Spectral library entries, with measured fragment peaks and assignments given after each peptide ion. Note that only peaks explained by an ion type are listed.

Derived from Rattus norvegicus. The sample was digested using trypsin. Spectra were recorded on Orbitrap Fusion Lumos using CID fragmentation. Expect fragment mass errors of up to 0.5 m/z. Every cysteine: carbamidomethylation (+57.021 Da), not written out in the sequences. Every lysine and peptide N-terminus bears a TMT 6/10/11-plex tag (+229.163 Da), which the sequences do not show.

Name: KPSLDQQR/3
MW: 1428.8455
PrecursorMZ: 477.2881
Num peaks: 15
175.14 4 y1
294.22 24 b1 2+
422.37 4 y7 2+
431.23 38 y3
432.27 5 y3 iso1
471.41 18 precursor-H2O 3+
500.36 100 b5 2+
546.22 3 y4
564.45 11 b6 2+
587.39 7 b1
628.50 19 b7 2+
659.19 2 y5
746.30 3 y6
843.41 18 y7
844.39 6 y7 iso1
Probability: 0.99

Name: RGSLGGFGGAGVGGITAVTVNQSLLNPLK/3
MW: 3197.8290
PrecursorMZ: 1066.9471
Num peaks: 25
376.28 17 y1
586.38 49 y3
587.40 21 y3 iso1
700.46 42 y4 or b5
737.00 8 b15 2+
787.62 12 b16 2+
813.58 32 y5
814.51 16 y5 iso1
823.20 32 b17 2+
872.79 39 b18 2+
923.26 26 b19 2+
926.60 15 y6
927.57 10 y6 iso1
972.90 17 b20 2+
1013.63 21 y7
1014.62 17 y7 iso1
1055.73 14 y19 2+
1094.02 32 b22 2+
1137.39 27 b23 2+
1250.58 73 y24 2+ or b25 2+
1255.78 25 y9
1256.74 23 y9 iso1
1307.66 100 b26 2+
1455.89 15 y11
1456.82 11 y11 iso1
Probability: 0.99